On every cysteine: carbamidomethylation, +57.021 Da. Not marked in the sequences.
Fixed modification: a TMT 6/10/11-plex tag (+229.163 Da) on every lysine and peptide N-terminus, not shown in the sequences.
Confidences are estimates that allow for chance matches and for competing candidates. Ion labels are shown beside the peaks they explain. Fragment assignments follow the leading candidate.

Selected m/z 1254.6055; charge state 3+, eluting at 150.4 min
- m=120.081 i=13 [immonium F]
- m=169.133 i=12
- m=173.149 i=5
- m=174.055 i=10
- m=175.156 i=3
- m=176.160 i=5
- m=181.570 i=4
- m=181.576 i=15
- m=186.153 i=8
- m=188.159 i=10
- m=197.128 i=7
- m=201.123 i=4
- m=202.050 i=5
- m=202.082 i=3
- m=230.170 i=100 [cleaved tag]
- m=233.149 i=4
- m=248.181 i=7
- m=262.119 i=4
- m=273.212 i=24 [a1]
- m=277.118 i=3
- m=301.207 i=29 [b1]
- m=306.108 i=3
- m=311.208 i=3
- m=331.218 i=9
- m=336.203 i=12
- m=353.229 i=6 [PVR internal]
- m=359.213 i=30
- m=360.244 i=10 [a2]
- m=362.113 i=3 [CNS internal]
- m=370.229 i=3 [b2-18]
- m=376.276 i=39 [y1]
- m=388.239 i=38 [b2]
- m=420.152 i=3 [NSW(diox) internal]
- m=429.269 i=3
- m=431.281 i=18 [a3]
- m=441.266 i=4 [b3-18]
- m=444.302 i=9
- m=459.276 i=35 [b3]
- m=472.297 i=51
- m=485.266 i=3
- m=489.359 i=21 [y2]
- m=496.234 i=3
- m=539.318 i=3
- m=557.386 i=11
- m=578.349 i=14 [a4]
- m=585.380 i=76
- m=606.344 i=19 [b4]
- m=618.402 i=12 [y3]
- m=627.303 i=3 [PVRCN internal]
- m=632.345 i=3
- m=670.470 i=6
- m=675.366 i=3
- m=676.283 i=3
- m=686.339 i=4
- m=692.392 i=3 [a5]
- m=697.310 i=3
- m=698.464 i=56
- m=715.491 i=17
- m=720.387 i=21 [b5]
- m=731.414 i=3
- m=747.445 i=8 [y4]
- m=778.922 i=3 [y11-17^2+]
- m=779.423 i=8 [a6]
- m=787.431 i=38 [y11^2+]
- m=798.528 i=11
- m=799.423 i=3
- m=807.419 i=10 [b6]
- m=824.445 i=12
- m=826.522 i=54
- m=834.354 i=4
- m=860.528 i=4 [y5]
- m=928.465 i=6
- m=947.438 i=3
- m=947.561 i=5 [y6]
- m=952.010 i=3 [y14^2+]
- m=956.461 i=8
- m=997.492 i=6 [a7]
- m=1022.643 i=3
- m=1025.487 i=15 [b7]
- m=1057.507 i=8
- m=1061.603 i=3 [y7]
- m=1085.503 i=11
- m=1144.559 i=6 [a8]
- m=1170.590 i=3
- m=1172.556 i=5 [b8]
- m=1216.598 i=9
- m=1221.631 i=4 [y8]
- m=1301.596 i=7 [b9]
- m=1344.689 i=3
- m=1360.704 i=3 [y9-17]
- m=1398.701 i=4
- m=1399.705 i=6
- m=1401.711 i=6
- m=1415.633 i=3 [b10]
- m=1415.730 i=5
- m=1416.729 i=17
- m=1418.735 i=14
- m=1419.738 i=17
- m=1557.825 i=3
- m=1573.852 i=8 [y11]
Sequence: ASAFNSW(diox)FENAEEDLTDPVRCNSLEEIK
How sure: 0.90
Modifications: dioxidation on W7
Formula: C157[13C]8H251N39[15N]2O57S
Calculated monoisotopic mass: 3760.7932 Da
Precursor error: +0.4 ppm
Intensity explained: 47%
Order not shown by the fragments: A11-D14, L15-D17, P18-R20

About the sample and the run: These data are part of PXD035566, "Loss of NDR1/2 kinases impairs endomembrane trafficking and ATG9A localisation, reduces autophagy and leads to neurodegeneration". Sample from Mus musculus. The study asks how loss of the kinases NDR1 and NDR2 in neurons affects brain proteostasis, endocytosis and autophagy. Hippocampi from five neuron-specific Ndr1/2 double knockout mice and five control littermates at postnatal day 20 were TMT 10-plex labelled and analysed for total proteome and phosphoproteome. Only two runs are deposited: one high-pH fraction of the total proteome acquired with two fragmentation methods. The sample: strain: C57BL/6J background; material: hippocampus; time: postnatal day 20; extract: total proteome (phospho-enrichment flow-through), high-pH reversed-phase fraction; tmt mix: 5 control and 5 Ndr1/2 double knockout hippocampi; fraction: high-pH fraction 4. Cleavage enzyme: trypsin. Acquisition details: instrument Orbitrap Eclipse, fragmentation HCD.